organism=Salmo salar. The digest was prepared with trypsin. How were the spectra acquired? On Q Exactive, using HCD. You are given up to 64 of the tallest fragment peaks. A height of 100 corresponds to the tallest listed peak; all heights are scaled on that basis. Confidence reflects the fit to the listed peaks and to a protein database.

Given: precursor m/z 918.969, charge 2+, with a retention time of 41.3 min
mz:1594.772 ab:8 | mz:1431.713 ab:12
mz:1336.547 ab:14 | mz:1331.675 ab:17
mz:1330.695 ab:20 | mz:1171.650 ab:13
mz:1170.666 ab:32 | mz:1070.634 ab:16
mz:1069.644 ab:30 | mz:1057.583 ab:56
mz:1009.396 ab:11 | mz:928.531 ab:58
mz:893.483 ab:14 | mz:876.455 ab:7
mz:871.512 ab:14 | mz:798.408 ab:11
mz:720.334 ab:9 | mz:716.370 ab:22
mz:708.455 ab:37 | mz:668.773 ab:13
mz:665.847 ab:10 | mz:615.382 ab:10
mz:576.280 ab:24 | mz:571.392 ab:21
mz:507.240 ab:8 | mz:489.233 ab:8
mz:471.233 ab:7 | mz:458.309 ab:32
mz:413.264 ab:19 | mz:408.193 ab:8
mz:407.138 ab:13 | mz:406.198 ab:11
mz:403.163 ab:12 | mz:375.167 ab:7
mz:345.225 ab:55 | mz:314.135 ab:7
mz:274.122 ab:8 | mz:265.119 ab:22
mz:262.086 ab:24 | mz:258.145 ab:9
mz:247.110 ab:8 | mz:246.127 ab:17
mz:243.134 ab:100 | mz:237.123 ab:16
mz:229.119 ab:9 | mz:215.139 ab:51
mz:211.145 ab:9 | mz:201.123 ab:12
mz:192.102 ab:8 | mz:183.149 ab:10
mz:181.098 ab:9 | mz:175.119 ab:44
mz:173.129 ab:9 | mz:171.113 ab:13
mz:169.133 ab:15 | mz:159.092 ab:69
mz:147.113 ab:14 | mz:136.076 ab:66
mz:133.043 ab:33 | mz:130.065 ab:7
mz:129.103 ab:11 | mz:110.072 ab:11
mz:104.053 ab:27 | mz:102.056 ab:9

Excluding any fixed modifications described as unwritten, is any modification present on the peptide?
Yes; carbamidomethylation on C5.

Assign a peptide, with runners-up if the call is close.
  IEYTC(+57.02)IEGYHLIGIR [99%]

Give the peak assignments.
y1 +R 175.119, y3 +GI 345.225, y4 +I 458.309, y5 +L 571.392, y6 +H 708.455, y7 +Y 871.512, y8 +G 928.531, y9 +E 1057.583, y10 +I 1170.666, y11 +C(+57.02) 1330.695, y11++ 665.847, y12++ +T 716.370, b2 +IE 243.134, b3 +Y 406.198, b4 +T 507.240, b4-H2O 489.233, a2 215.139, int IG 171.113, int YT-CO 237.123, int C(+57.02)I-CO 246.127, int YT-H2O 247.110, int TC(+57.02) 262.086, int YT 265.119, int C(+57.02)I 274.122, int TC(+57.02)I 375.167, int C(+57.02)IE 403.163, int GYHL 471.233, imm. E 102.056, imm. H 110.072, imm. C(cam) 133.043, imm. Y 136.076
Apparently also in the isolation window: YPLDSQATVEMWPTEC(+57.02)EGSPAC(+57.02)TK (3+), giving y1 147.113, y3 408.193, y5 576.280, y7 720.334, y12 1336.547